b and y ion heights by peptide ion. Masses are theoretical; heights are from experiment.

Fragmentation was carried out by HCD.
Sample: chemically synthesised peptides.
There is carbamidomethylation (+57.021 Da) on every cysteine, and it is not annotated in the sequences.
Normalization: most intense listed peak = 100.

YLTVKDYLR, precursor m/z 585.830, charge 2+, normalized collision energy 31
    175.1190 | 17 (y1)
    277.1547 | 47 (b2)
    288.2030 | 3 (y2)
    347.6978 | 16 (y5(2+))
    378.2024 | 24 (b3)
    397.2320 | 9 (y6(2+))
    447.7558 | 68 (y7(2+))
    451.2664 | 35 (y3)
    504.2979 | 37 (y8(2+))
    566.2933 | 40 (y4)
    694.3882 | 72 (y5)
    720.3926 | 4 (b6)
    793.4567 | 39 (y6)
    894.5043 | 100 (y7)
    1007.5884 | 7 (y8)

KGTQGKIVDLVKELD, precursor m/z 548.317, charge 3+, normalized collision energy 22
    134.0448 | 59 (y1)
    186.1237 | 5 (b2)
    247.1288 | 32 (y2)
    287.1714 | 5 (b3)
    300.6768 | 7 (b6(2+))
    357.2189 | 58 (b7(2+))
    406.7531 | 86 (b8(2+))
    415.2299 | 7 (b4)
    416.2266 | 7 (y7(2+))
    464.2665 | 100 (b9(2+))
    465.7608 | 15 (y8(2+))
    520.8086 | 66 (b10(2+))
    522.3028 | 8 (y9(2+))
    570.3428 | 44 (b11(2+))
    600.3464 | 37 (b6)
    603.3348 | 54 (y5)
    634.3903 | 17 (b12(2+))
    698.9116 | 51 (b13(2+))
    713.4304 | 17 (b7)
    716.4189 | 46 (y6)
    729.4141 | 12 (y13(2+))
    755.4536 | 46 (b14(2+))
    757.9249 | 98 (y14(2+))
    831.4458 | 68 (y7)
    930.5142 | 22 (y8)

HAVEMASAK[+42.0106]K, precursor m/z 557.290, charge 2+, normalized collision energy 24
    147.1128 | 13 (y1)
    209.1033 | 100 (b2)
    308.1717 | 24 (b3)
    317.2183 | 13 (y2)
    388.2554 | 4 (y3)
    437.2143 | 12 (b4)
    475.2875 | 8 (y4)
    484.2369 | 4 (b9(2+))
    546.3246 | 12 (y5)
    568.2548 | 8 (b5)
    639.2919 | 8 (b6)
    677.3651 | 14 (y6)
    726.3239 | 4 (b7)
    797.3610 | 8 (b8)
    806.4077 | 37 (y7)
    905.4761 | 95 (y8)
    967.4666 | 19 (b9)
    976.5132 | 43 (y9)

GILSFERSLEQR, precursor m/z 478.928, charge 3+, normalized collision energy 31
    171.1128 | 11 (b2)
    175.1190 | 5 (y1)
    284.1969 | 2 (b3)
    303.1775 | 11 (y2)
    394.7223 | 3 (y6(2+))
    459.2436 | 3 (y7(2+))
    532.7778 | 12 (y8(2+))
    576.2938 | 60 (y9(2+))
    632.3362 | 3 (y5)
    632.8359 | 100 (y10(2+))

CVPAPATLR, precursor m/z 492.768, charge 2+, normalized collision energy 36
    175.1190 | 9 (y1)
    260.1064 | 6 (b2)
    279.1739 | 15 (y5(2+))
    363.2189 | 2 (y7(2+))
    389.2507 | 3 (y3)
    460.2878 | 4 (y4)
    557.3406 | 30 (y5)
    628.3777 | 6 (y6)
    725.4304 | 100 (y7)

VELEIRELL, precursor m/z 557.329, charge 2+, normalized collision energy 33
    132.1019 | 6 (y1)
    229.1183 | 64 (b2)
    245.1860 | 2 (y2)
    342.2024 | 5 (b3)
    435.2400 | 2 (b7(2+))
    471.2449 | 2 (b4)
    530.3297 | 13 (y4)
    643.4138 | 43 (y5)
    740.4301 | 2 (b6)
    772.4564 | 47 (y6)
    869.4727 | 9 (b7)
    885.5404 | 100 (y7)
    982.5568 | 3 (b8)
    1014.5830 | 26 (y8)

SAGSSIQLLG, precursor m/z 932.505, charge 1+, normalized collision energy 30
    159.0764 | 19 (b2)
    216.0979 | 40 (b3)
    303.1299 | 46 (b4)
    390.1619 | 38 (b5)
    430.2660 | 32 (y4)
    503.2460 | 44 (b6)
    631.3046 | 92 (b7)
    744.3887 | 100 (b8)
    857.4727 | 35 (b9)

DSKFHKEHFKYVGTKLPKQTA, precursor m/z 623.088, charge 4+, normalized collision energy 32
    191.1026 | 44 (y2)
    203.0663 | 6 (b2)
    272.6581 | 11 (y5(2+))
    319.1612 | 15 (y3)
    329.2001 | 6 (y6(2+))
    331.1612 | 5 (b3)
    372.1954 | 3 (b6(2+))
    393.2476 | 5 (y7(2+))
    436.7167 | 5 (b7(2+))
    443.7715 | 2 (y8(2+))
    447.2562 | 10 (y4)
    472.2822 | 5 (y9(2+))
    478.2296 | 15 (b4)
    483.2421 | 5 (b11(3+))
    505.2462 | 11 (b8(2+))
    539.9752 | 3 (y14(3+))
    544.3090 | 100 (y5)
    568.9546 | 3 (b14(3+))
    578.7803 | 16 (b9(2+))
    603.3481 | 6 (y11(2+))
    611.6530 | 31 (b15(3+))
    615.2885 | 11 (b5)
    625.6877 | 3 (y16(3+))
    642.8278 | 15 (b10(2+))
    649.3476 | 37 (b16(3+))
    657.3930 | 26 (y6)
    667.3956 | 3 (y12(2+))
    671.3740 | 8 (y17(3+))
    681.6985 | 5 (b17(3+))
    720.3969 | 16 (y18(3+))
    724.3969 | 18 (b18(3+))
    740.9297 | 5 (y13(2+))
    743.3835 | 8 (b6)
    763.0952 | 3 (y19(3+))
    767.0831 | 10 (b19(3+))
    773.8937 | 15 (b12(2+))
    785.4880 | 5 (y7)
    802.4044 | 8 (b13(2+))
    809.4592 | 5 (y14(2+))
    852.9283 | 18 (b14(2+))
    872.4261 | 6 (b7)
    916.9758 | 11 (b15(2+))
    943.5571 | 6 (y9)
    973.5178 | 8 (b16(2+))
    1009.4850 | 3 (b8)

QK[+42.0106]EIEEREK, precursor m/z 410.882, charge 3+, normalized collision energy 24
    147.1128 | 12 (y1)
    216.6319 | 3 (y3(2+))
    281.1532 | 40 (y4(2+))
    299.1714 | 4 (b2)
    345.6745 | 30 (y5(2+))
    402.2165 | 58 (y6(2+))
    428.2140 | 3 (b3)
    432.2565 | 8 (y3)
    466.7378 | 100 (y7(2+))
    541.2980 | 3 (b4)
    542.7671 | 25 (b8(2+))
    551.7906 | 26 (y8(2+))
    561.2991 | 21 (y4)
    690.3417 | 24 (y5)
    803.4258 | 3 (y6)

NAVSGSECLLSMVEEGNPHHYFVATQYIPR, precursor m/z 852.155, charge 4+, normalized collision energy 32
    175.1190 | 21 (y1)
    186.0873 | 92 (b2)
    272.1717 | 27 (y2)
    285.1557 | 89 (b3)
    372.1878 | 13 (b4)
    385.2558 | 6 (y3)
    429.2092 | 5 (b5)
    516.2413 | 5 (b6)
    548.3191 | 13 (y4)
    676.3777 | 13 (y5)
    697.8644 | 12 (y11(2+))
    766.3939 | 9 (y12(2+))
    777.4254 | 18 (y6)
    805.3145 | 5 (b8)
    814.9202 | 34 (y13(2+))
    848.4625 | 33 (y7)
    900.4525 | 35 (y15(2+))
    947.5309 | 14 (y8)
    964.9738 | 21 (y16(2+))
    1029.4950 | 52 (y17(2+))
    1079.0293 | 54 (y18(2+))
    1094.5994 | 25 (y9)
    1118.5146 | 7 (b11)
    1144.5494 | 33 (y19(2+))
    1188.0656 | 100 (y20(2+))
    1244.6075 | 65 (y21(2+))
    1257.6626 | 41 (y10)
    1301.1495 | 20 (y22(2+))
    1381.1649 | 9 (y23(2+))
    1394.7216 | 32 (y11)
    1531.7805 | 6 (y12)
    1628.8333 | 12 (y13)

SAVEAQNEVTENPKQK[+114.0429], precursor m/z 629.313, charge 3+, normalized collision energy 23
    131.0815 | 15 (y1(2+))
    159.0764 | 25 (b2)
    258.1448 | 22 (b3)
    261.1557 | 6 (y1)
    307.6847 | 4 (y4(2+))
    364.7061 | 3 (y5(2+))
    387.1874 | 14 (b4)
    389.2143 | 3 (y2)
    429.2274 | 1 (y6(2+))
    458.2245 | 7 (b5)
    479.7513 | 6 (y7(2+))
    517.3093 | 2 (y3)
    529.2855 | 4 (y8(2+))
    586.2831 | 5 (b6)
    593.8068 | 3 (y9(2+))
    614.3621 | 22 (y4)
    650.8282 | 13 (y10(2+))
    700.3260 | 2 (b7)
    714.8575 | 22 (y11(2+))
    728.4050 | 12 (y5)
    750.3761 | 64 (y12(2+))
    813.3919 | 2 (b15(2+))
    814.8973 | 100 (y13(2+))
    829.3687 | 8 (b8)
    857.4476 | 7 (y6)
    864.4316 | 55 (y14(2+))
    899.9501 | 2 (y15(2+))
    928.4371 | 4 (b9)
    958.4952 | 16 (y7)
    1029.4847 | 1 (b10)
    1057.5636 | 4 (y8)
    1158.5273 | 2 (b11)
    1300.6492 | 1 (y10)

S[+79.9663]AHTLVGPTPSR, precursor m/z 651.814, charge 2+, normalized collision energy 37
    175.1190 | 14 (y1)
    262.1510 | 2 (y2)
    359.2037 | 14 (y3)
    376.1017 | 9 (b3)
    460.2514 | 2 (y4)
    464.2665 | 9 (y9(2+))
    477.1494 | 5 (b4)
    532.7960 | 8 (y10(2+))
    557.3042 | 24 (y5)
    590.2334 | 3 (b5)
    614.3256 | 100 (y6)
    713.3940 | 72 (y7)
    826.4781 | 58 (y8)
    927.5258 | 97 (y9)
    1064.5847 | 2 (y10)